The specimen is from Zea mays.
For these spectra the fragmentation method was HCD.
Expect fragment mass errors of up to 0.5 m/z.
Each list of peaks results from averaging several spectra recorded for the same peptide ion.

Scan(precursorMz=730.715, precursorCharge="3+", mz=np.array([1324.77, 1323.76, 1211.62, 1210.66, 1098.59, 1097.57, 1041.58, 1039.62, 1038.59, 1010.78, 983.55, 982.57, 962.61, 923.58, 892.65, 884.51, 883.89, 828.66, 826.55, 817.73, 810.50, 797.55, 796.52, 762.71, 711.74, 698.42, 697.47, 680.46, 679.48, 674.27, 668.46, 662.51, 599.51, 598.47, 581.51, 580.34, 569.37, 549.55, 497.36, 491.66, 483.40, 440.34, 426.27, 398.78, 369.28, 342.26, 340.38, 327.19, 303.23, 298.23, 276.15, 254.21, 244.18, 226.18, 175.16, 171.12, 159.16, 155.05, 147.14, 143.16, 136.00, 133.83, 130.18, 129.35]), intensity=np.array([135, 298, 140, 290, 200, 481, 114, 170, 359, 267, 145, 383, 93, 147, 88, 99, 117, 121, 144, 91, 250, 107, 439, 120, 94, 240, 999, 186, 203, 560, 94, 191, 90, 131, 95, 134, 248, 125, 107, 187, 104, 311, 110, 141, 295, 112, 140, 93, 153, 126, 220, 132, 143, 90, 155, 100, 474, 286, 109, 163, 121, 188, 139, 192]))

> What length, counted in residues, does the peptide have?
Its length is 19 residues.

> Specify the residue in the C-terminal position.
R (arginine).

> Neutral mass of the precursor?
2189.123 Da. Working: subtract the proton mass 1.00728 from the m/z, then multiply by 3.

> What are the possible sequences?
VAPGVDQTVLLDWVQEHQR (high)

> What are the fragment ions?
ion	m/z
y1 +R	175.16
y2 +Q	303.23
y3 +H	440.34
y4 +E	569.37
y5 +Q	697.47
y6 +V	796.52
y7 +W	982.57
y8 +D	1097.57
y8++	549.55
y9 +L	1210.66
y10 +L	1323.76
y10++	662.51
y12++ +TV	762.71
y13++ +Q	826.55
y14++ +D	883.89
y17++ +PGV	1010.78
y17+++	674.27
b2 +VA	171.12
a2	143.16
immonium W	159.16
y5 M+1	698.42
y6 M+1	797.55
y7 M+1	983.55
y8 M+1	1098.59
y9 M+1	1211.62
y10 M+1	1324.77

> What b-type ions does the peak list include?
b2.

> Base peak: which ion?
For m/z 697.47, the assignment is y5: the last 5 residues (QEHQR), charge 1+.

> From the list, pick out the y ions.
y1, y2, y3, y4, y5, y6, y7, y8, y9, y10, y12, y13, y14 and y17.